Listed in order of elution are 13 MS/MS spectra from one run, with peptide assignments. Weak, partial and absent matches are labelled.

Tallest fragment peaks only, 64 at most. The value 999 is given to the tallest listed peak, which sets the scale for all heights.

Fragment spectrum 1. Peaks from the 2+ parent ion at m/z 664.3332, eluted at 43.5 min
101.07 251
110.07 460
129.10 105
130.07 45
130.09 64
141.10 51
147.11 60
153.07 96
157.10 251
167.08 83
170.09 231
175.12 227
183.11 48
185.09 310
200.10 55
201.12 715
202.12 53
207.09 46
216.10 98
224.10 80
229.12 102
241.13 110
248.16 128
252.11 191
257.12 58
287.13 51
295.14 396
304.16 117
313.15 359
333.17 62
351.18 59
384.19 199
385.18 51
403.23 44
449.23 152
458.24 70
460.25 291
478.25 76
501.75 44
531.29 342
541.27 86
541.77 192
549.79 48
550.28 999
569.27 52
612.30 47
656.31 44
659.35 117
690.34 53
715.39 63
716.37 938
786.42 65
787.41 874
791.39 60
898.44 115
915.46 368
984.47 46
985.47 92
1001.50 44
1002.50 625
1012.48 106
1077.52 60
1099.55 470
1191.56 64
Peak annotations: 175.12 (y(1)); 304.16 (y(2)); 403.23 (y(3)); 460.25 (y(4)); 531.29 (y(5)); 659.35 (y(6)); 716.37 (y(7)); 787.41 (y(8)); 915.46 (y(9)); 458.24 (y(9)^2); 1002.50 (y(10)); 501.75 (y(10)^2); 1099.55 (y(11)); 550.28 (y(11)^2); 229.12 (b(2)); 612.30 (b(6)); 287.13 (y(2)-17); 898.44 (y(9)-17); 985.47 (y(10)-17); 541.27 (y(11)-18^2); 541.77 (y(11)-17^2); 201.12 (a(2)); 129.10 (int(GV-28)); 157.10 (int(GV)); 167.08 (int(PS-18)); 185.09 (int(PS)); 200.10 (int(QA)); 216.10 (int(SQ)); 257.12 (int(QAG)); 295.14 (int(PSQ-18)); 313.15 (int(PSQ)); 384.19 (int(PSQA)); 385.18 (int(QAGQ)); 569.27 (int(PSQAGQ)); 101.07 (imm. Q)
Proposed sequence: DLPSQAGQAGVQ(+0.98)R
Probability: 99%
Could also be: none
Calculated monoisotopic mass: 1326.6528 Da; Precursor error: -0.7 ppm

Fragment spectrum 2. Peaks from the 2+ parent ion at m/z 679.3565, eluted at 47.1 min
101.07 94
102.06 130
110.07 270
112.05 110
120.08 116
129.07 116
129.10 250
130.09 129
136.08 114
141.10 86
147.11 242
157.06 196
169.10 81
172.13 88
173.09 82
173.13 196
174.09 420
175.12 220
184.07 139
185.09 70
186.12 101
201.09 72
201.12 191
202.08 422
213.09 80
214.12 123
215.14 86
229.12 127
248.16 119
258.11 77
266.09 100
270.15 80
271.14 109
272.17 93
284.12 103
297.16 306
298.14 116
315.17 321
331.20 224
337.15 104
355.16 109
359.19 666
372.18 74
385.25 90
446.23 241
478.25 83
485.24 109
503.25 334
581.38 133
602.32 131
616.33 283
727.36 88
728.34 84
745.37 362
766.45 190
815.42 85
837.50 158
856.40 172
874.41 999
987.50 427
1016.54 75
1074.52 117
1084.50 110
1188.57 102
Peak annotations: 147.11 (y(1)); 331.20 (y(3)); 446.23 (y(4)); 602.32 (y(6)); 815.42 (y(8)); 214.12 (b(2)); 271.14 (b(3)); 129.10 (y(1)-18); 130.09 (y(1)-17); 186.12 (a(2))
Proposed sequence: VNGATVNVGVDPSK at M+1
Probability: 70%
Could also be: VNGATVN(+0.98)VGVDPSK, probability 10%
The extra dalton could be deamidation or an isotope peak.

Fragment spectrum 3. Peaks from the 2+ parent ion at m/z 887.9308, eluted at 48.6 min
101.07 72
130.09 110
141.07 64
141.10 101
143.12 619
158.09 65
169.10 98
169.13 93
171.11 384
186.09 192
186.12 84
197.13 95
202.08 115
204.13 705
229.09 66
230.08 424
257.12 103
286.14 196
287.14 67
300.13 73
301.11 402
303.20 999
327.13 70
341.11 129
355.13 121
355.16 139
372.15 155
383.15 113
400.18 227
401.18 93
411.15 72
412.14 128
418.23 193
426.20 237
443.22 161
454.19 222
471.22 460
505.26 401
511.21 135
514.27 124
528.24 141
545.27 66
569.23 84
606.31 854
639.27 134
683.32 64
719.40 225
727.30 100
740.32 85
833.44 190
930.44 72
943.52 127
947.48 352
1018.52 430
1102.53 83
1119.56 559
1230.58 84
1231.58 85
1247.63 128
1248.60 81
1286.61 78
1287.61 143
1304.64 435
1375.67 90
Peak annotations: none
Proposed sequence: unassigned

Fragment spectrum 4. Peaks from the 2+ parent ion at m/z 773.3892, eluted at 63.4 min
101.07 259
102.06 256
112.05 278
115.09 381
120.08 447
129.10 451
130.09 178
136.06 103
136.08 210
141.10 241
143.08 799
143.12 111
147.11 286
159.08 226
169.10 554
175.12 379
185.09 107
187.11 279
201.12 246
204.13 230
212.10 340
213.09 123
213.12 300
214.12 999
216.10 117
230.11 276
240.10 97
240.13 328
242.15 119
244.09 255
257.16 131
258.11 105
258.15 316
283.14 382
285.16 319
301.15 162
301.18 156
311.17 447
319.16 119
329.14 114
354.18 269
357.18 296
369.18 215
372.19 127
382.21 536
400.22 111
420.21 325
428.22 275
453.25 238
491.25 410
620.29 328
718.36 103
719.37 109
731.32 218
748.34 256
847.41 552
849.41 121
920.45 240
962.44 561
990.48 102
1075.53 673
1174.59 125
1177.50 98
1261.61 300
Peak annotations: 147.11 (y(1)); 319.16 (y(2)); 420.21 (y(3)); 491.25 (y(4)); 620.29 (y(5)); 748.34 (y(6)); 847.41 (y(7)); 962.44 (y(8)); 1075.53 (y(9)); 1174.59 (y(10)); 1261.61 (y(11)); 143.08 (b(2)); 214.12 (b(3)); 285.16 (b(4)); 372.19 (b(5)); 129.10 (y(1)-18); 130.09 (y(1)-17); 301.15 (y(2)-18); 731.32 (y(6)-17); 354.18 (b(5)-18); 453.25 (b(6)-18); 115.09 (a(2)); 257.16 (a(4)); 159.08 (int(AS)); 169.10 (int(SV-18)); 187.11 (int(SV)); 212.10 (int(AAS-18)); 230.11 (int(AAS)); 240.10 (int(QE-18)); 240.13 (int(ASV-18)); 258.11 (int(QE)); 258.15 (int(ASV)); 329.14 (int(QEA)); 357.18 (int(VQE)); 428.22 (int(VQEA)); 101.07 (imm. Q); 102.06 (imm. E)
Proposed sequence: AAAASVLDVQEATD(+57.02)K
Probability: 75%
Could also be: none

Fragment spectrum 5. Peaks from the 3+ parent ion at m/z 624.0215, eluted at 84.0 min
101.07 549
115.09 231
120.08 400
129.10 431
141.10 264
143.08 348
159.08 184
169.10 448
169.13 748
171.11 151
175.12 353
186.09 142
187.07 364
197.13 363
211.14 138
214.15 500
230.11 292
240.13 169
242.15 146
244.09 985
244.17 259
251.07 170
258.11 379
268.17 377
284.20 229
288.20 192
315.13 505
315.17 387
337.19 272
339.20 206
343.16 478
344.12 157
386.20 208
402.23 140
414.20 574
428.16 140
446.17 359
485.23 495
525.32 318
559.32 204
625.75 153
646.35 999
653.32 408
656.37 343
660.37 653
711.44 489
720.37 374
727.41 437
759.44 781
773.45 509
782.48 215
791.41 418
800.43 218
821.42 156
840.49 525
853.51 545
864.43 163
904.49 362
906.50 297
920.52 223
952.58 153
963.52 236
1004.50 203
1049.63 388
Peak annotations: 244.17 (y(2)); 402.23 (y(4)); 711.44 (y(7)); 782.48 (y(8)); 853.51 (y(9)); 952.58 (y(10)); 1049.63 (y(11)); 525.32 (y(11)^2); 258.11 (b(2)); 315.13 (b(3)); 414.20 (b(4)); 485.23 (b(5)); 653.32 (b(7)); 821.42 (b(9)); 129.10 (y(1)-18); 242.15 (y(5)-18^2); 101.07 (a(1)); 230.11 (a(2)); 386.20 (a(4)); 240.13 (int(APA)); 268.17 (int(VAP)); 337.19 (int(APAP)); 339.20 (int(VAPA))
Proposed sequence: (+57.02)-AEGVAPAPAPVAAPLVSAPK
Probability: 70%
Could also be: none

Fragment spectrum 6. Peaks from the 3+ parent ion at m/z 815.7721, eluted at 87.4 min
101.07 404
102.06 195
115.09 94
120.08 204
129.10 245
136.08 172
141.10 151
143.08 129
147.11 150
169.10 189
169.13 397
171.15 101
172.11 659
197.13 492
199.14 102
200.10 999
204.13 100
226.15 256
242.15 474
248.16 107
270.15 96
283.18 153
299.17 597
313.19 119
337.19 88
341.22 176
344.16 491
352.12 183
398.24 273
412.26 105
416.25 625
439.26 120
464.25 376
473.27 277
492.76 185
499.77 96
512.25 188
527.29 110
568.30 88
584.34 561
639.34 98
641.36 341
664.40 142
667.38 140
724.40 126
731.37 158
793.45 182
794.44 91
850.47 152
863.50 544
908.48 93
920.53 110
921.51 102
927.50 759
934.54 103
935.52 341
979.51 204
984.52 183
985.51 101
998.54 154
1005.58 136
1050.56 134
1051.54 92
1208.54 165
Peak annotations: 147.11 (y(1)); 248.16 (y(2)); 416.25 (y(4)); 584.34 (y(6)); 731.37 (y(7)); 927.50 (y(9)); 464.25 (y(9)^2); 998.54 (y(10)); 499.77 (y(10)^2); 200.10 (b(2)); 299.17 (b(3)); 398.24 (b(4)); 1005.58 (b(10)); 724.40 (b(14)^2); 129.10 (y(1)-18); 667.38 (y(7)-64); 863.50 (y(9)-64); 934.54 (y(10)-64); 101.07 (a(1)); 172.11 (a(2)); 794.44 (precursor-64^3); 115.09 (int(AA-28)); 141.10 (int(AP-28)); 143.08 (int(AA)); 169.10 (int(AP)); 169.13 (int(PV-28)); 171.15 (int(VV-28)); 197.13 (int(PV)); 199.14 (int(VV)); 226.15 (int(PK)); 270.15 (int(PAT)); 337.19 (int(PAPA)); 341.22 (int(AVVA)); 344.16 (int(PVM(+15.99))); 439.26 (int(PVLE)); 512.25 (int(PVM(+15.99)PA)); 568.30 (int(PVLEE)); 639.34 (int(PVLEEA)); 664.40 (int(PKPVLE)); 102.06 (imm. E)
Proposed sequence: (+57.02)-AAVVADPKPVLEEAAPVM(+15.99)PAPATK
Probability: 55%
Could also be: AAVVADPK(+57.02)PVLEEAAPVM(+15.99)PAPATK, probability 15%
These differ only in where the modification sits.

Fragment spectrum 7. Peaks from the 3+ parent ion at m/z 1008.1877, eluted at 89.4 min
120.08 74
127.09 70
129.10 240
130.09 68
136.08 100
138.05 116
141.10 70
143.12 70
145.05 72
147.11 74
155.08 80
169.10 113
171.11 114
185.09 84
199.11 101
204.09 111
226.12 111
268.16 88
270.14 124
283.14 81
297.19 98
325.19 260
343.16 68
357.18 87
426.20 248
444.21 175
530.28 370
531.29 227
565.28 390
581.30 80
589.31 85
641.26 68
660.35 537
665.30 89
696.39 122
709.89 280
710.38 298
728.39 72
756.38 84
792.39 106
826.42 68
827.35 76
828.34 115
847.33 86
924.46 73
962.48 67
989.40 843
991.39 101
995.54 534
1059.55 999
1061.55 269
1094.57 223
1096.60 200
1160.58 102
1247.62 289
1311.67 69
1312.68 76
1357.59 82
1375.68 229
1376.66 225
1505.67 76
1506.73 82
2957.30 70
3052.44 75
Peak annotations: 147.11 (y(1)); 792.39 (y(6)); 962.48 (y(8)); 1059.55 (y(9)); 530.28 (y(9)^2); 1160.58 (y(10)); 1247.62 (y(11)); 1375.68 (y(13)); 199.11 (b(2)); 270.14 (b(3)); 357.18 (b(4)); 444.21 (b(5)); 756.38 (b(8)); 924.46 (b(10)); 1094.57 (b(12)); 660.35 (b(15)^2); 709.89 (b(16)^2); 129.10 (y(1)-18); 130.09 (y(1)-17); 1096.60 (y(10)-64); 426.20 (b(5)-18); 171.11 (a(2)); 728.39 (a(8)); 127.09 (int(GP-28)); 141.10 (int(PA-28)); 155.08 (int(GP)); 169.10 (int(PA)); 185.09 (int(SP)); 226.12 (int(GPA)); 268.16 (int(PAV)); 297.19 (int(KPA)); 325.19 (int(AVGP)); 343.16 (int(PASS)); 710.38 (b(16)^2 M+1)
Proposed sequence: TPASSPSKPAAVGPAVVEGASTPGIQM(+15.99)QELK at M+1
Probability: 99%
Could also be: none
Calculated monoisotopic mass: 3020.5489 Da

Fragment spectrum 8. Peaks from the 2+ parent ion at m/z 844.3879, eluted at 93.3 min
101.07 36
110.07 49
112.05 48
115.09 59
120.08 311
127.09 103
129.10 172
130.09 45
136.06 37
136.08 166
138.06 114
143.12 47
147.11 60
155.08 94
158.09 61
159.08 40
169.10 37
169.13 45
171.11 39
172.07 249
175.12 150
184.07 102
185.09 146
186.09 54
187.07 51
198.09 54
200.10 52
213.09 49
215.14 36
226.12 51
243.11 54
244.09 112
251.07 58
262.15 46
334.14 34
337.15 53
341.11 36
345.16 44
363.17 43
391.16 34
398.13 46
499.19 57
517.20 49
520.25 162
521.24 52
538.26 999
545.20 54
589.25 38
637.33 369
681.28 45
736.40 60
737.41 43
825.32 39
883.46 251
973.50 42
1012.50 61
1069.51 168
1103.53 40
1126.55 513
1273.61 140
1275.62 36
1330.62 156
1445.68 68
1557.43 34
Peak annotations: 175.12 (y(1)); 538.26 (y(4)); 637.33 (y(5)); 736.40 (y(6)); 883.46 (y(7)); 1012.50 (y(8)); 1069.51 (y(9)); 1126.55 (y(10)); 1273.61 (y(11)); 1330.62 (y(12)); 1445.68 (y(13)); 172.07 (b(2)); 243.11 (b(3)); 158.09 (y(1)-17); 520.25 (y(4)-18); 521.24 (y(4)-17); 341.11 (b(4)-17); 398.13 (b(5)-17); 545.20 (b(6)-17); 159.08 (int(AD-28)); 186.09 (int(NA)); 187.07 (int(AD)); 244.09 (int(ADG)); 334.14 (int(GEF)); 391.16 (int(ADGF)); 120.08 (imm. F); 136.08 (imm. Y)
Proposed sequence: GNADGFGGEFVVP(+15.99)SYR
Probability: 70%
Could also be: none

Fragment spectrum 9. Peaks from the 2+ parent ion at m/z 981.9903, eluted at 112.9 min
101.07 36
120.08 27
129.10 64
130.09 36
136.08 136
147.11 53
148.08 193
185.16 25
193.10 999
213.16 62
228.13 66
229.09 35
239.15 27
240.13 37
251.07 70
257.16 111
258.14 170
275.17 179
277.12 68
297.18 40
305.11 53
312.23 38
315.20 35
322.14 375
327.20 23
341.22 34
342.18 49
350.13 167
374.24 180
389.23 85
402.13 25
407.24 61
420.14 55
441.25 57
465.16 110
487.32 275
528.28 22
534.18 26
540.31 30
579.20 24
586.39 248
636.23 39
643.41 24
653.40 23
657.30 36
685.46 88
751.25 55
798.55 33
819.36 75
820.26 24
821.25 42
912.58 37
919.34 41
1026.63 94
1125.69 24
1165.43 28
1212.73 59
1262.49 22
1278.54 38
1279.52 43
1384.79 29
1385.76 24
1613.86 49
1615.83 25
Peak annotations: 147.11 (y(1)); 275.17 (y(2)); 374.24 (y(3)); 487.32 (y(4)); 586.39 (y(5)); 685.46 (y(6)); 798.55 (y(7)); 912.58 (y(8)); 1026.63 (y(9)); 1125.69 (y(10)); 1212.73 (y(11)); 1384.79 (y(13)); 1613.86 (y(15)); 350.13 (b(2)); 465.16 (b(3)); 579.20 (b(4)); 636.23 (b(5)); 751.25 (b(6)); 1165.43 (b(10)); 129.10 (y(1)-18); 130.09 (y(1)-17); 257.16 (y(2)-18); 258.14 (y(2)-17); 821.25 (b(7)-17); 919.34 (b(8)-18); 193.10 (a(1)); 322.14 (a(2)); 185.16 (int(LV-28)); 213.16 (int(LV)); 228.13 (int(NL)); 229.09 (int(NN)); 312.23 (int(LVV)); 327.20 (int(NLV)); 341.22 (int(LVQ)); 342.18 (int(NNL)); 402.13 (int(DNGD)); 441.25 (int(VNNL)); 101.07 (imm. Q); 136.08 (imm. Y)
Proposed sequence: (+57.02)-YEDNGDSVNNLVVLVQK
Probability: 60%
Could also be: YE(+57.02)DNGDSVNNLVVLVQK, probability 10%
These differ only in where the modification sits.

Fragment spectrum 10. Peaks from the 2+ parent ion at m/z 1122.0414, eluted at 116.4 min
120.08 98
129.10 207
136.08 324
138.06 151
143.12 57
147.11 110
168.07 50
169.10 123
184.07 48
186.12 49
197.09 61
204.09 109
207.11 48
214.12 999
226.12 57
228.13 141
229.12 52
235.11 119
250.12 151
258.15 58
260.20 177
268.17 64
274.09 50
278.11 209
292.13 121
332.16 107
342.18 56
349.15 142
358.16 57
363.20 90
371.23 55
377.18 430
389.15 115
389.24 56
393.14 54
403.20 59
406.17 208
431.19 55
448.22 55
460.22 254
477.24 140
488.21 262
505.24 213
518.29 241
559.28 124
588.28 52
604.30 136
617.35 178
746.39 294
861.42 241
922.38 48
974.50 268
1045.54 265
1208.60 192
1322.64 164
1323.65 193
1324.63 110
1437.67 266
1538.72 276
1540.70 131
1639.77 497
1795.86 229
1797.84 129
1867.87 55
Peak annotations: 147.11 (y(1)); 260.20 (y(2)); 389.24 (y(3)); 518.29 (y(4)); 617.35 (y(5)); 746.39 (y(6)); 861.42 (y(7)); 974.50 (y(8)); 1045.54 (y(9)); 1208.60 (y(10)); 1322.64 (y(11)); 1437.67 (y(12)); 1538.72 (y(13)); 1639.77 (y(14)); 1795.86 (y(16)); 214.12 (b(2)); 377.18 (b(3)); 448.22 (b(4)); 505.24 (b(5)); 604.30 (b(6)); 129.10 (y(1)-18); 371.23 (y(3)-18); 197.09 (b(2)-17); 431.19 (b(4)-17); 488.21 (b(5)-17); 186.12 (a(2)); 477.24 (a(5)); 207.11 (int(YA-28)); 228.13 (int(AGV)); 229.12 (int(LD)); 235.11 (int(YA)); 250.12 (int(NY-28)); 258.15 (int(GVT)); 278.11 (int(NY)); 292.13 (int(YAG)); 349.15 (int(NYA)); 358.16 (int(LDE)); 393.14 (int(N(+0.98)NY)); 406.17 (int(NYAG)); 136.08 (imm. Y); 1323.65 (y(11) M+1)
Proposed sequence: VNYAGVTTN(+0.98)NYALDEVEELK
Probability: 70%
Could also be: VNYAGVTTNN(+0.98)YALDEVEELK, probability 25%
These differ only in where the modification sits.

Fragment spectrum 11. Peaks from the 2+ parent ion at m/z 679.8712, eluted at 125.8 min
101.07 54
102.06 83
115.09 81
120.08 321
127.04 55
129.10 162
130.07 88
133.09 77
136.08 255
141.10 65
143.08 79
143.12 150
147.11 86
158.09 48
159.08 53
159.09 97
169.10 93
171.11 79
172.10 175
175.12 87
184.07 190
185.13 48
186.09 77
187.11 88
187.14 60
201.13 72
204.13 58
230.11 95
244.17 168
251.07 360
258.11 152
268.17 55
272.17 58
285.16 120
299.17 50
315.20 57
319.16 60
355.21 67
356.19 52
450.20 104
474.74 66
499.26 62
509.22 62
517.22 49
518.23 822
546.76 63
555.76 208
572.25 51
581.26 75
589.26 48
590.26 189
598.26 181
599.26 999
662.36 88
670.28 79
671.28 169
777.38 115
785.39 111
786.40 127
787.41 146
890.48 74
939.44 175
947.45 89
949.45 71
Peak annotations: 147.11 (y(1)); 319.16 (y(2)); 450.20 (y(3)); 662.36 (y(5)); 777.38 (y(6)); 171.11 (b(2)); 285.16 (b(3)); 356.19 (b(4)); 129.10 (y(1)-18); 143.12 (a(2))
Proposed sequence: AVNALLDVIMD(+57.02)K
Probability: 35%
Could also be: none

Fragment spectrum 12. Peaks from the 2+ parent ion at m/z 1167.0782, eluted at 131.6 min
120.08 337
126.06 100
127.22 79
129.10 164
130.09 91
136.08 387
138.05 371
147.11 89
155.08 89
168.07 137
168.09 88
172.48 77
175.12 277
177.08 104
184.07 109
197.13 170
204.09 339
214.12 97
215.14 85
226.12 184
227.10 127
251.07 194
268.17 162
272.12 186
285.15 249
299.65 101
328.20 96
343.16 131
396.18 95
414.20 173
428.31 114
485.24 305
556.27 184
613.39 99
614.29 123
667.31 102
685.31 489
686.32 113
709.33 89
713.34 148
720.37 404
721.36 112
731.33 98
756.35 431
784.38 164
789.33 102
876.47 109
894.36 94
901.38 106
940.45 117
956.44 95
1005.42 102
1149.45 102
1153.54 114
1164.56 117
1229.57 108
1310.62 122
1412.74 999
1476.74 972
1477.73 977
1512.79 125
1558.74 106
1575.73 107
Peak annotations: 175.12 (y(1)); 940.45 (y(7)); 1476.74 (y(13)); 214.12 (b(3)); 285.15 (b(4)); 485.24 (b(6)); 556.27 (b(7)); 685.31 (b(8)); 756.35 (b(9)); 876.47 (y(7)-64); 1412.74 (y(13)-64); 667.31 (b(8)-18); 226.12 (int(PAG)); 268.17 (int(AVP)); 272.12 (int(AAE)); 343.16 (int(AAAE)); 120.08 (imm. F); 1477.73 (y(13) M+1)
Proposed sequence: AAAAAEAEAVPAGVPDFWM(+15.99)TALR at M+2
Probability: 75%
Could also be: AAAAAEAEAVPAGVPDFW(+15.99)MTALR at M+2, probability 15%
These differ only in where the modification sits.

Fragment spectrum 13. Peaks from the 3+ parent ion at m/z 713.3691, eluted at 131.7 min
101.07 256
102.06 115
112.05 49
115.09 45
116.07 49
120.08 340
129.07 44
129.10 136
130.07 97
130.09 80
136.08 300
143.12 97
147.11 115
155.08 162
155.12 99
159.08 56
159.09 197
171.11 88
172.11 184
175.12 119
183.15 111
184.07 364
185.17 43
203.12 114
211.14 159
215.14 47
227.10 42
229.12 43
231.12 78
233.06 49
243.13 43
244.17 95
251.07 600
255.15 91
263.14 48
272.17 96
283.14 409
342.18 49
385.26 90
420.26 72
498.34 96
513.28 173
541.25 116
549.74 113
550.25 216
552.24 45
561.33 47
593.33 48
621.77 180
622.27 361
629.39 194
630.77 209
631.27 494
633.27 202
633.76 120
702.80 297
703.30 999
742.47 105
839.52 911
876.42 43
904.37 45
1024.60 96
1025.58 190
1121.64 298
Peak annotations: 116.07 (y(1)); 272.17 (y(2)); 385.26 (y(3)); 498.34 (y(4)); 629.39 (y(5)); 742.47 (y(6)); 839.52 (y(7)); 420.26 (y(7)^2); 1024.60 (y(9)); 1121.64 (y(10)); 561.33 (y(10)^2); 231.12 (b(2)); 904.37 (b(9)); 255.15 (y(2)-17); 203.12 (a(2)); 283.14 (int(PGQ)); 342.18 (int(PLM)); 101.07 (imm. Q); 102.06 (imm. E)
Proposed sequence: VMAEN(+0.98)GDSVLPGQPLMIIRP
Probability: 90%
Could also be: none
Calculated monoisotopic mass: 2137.0911 Da; Precursor error: -2.7 ppm

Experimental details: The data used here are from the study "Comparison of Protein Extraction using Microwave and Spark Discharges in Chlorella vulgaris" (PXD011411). Material from Chlorella vulgaris was analysed. The study compares protein extraction from the green alga Chlorella vulgaris by classical microwave treatment and by a self-developed spark discharge (plasma), and looks at protein modifications to judge which method is gentler. Proteins were recovered from the supernatant and the pellet, processed either directly after treatment or after 2 h incubation on ice. Recorded for this sample: material: whole cells; treatment: spark discharge; extract: pellet; time: directly processed. Digestion was done with trypsin. Fragment spectra were generated by HCD and measured on Q Exactive.